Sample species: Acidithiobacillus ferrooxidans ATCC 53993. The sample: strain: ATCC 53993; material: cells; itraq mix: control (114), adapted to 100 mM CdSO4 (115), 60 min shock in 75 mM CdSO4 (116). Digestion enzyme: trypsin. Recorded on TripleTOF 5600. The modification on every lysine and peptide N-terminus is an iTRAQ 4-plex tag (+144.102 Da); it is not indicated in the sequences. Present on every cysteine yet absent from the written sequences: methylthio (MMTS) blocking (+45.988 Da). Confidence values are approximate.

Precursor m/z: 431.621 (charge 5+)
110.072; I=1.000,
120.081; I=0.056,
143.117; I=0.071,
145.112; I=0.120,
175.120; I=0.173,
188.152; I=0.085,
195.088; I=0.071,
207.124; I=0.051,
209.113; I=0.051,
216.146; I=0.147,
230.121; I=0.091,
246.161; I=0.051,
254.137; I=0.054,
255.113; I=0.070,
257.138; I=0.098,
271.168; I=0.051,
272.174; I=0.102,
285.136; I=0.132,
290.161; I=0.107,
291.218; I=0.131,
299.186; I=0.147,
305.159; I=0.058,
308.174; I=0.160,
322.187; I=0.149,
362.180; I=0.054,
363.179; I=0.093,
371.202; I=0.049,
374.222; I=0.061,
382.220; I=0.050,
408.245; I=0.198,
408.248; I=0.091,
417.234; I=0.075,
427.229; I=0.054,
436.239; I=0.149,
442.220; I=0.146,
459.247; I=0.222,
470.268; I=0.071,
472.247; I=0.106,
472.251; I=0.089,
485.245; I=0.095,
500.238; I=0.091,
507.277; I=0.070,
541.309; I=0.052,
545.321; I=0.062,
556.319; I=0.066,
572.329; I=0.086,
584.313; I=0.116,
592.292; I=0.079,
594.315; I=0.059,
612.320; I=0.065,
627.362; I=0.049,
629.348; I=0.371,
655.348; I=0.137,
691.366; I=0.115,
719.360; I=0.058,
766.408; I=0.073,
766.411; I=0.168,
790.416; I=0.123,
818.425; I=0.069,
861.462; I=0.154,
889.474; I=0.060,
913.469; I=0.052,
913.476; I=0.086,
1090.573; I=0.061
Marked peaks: 175.120 is y1+, 322.187 is y2+, 459.247 is y3+, 572.329 is y4+, 629.348 is y5+, 766.411 is y6+, 216.146 is b1+, 363.179 is b2+, 500.238 is b3+, 305.159 is y2-NH3+, 442.220 is y3-NH3+, 612.320 is y5-NH3+, 436.239 is b3-CH4SO+, 507.277 is b4-CH4SO+, 188.152 is a1+, 472.247 is a3+, 195.088 is internal HG, 257.138 is internal HF-CO, 285.136 is internal HF, 371.202 is internal VDR, 470.268 is internal VVDR, 485.245 is internal VDRN, 110.072 is imm(H), 120.081 is imm(F)
Top candidate: AM[Oxidation]HAVVDRNPHHGIHFR - 0.99
Elemental formula: C91[13C]3H144N33[15N]O23S
Intensity explained: 52%
Bond coverage: 9 of 16
Neutral mass: 2153.069 Da
Order taken from the database: A4-H11